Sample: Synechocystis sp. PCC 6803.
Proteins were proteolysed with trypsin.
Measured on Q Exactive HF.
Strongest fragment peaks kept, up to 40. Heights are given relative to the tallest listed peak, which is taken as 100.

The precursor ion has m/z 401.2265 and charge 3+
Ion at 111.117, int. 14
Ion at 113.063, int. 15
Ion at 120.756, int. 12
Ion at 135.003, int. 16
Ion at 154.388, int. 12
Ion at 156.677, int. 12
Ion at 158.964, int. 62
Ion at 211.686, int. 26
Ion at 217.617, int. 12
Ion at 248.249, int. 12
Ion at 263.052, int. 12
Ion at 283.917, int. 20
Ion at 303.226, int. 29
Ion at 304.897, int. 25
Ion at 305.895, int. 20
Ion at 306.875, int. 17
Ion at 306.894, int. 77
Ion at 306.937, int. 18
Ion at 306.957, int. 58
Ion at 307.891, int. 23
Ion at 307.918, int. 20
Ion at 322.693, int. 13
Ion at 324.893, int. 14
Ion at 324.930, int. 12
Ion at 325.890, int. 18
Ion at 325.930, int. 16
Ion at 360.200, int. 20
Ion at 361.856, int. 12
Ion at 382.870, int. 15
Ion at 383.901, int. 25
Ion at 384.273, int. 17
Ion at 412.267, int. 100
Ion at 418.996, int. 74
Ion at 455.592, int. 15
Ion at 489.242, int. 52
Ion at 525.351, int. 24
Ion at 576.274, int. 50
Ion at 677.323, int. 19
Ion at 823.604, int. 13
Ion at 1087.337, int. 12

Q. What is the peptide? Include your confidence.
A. RAAILTSEGQR
How sure: 99%
Runners-up: none found

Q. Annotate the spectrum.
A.
360.200,y3
384.273,a4
412.267,b4
489.242,y4
525.351,b5
576.274,y5
677.323,y6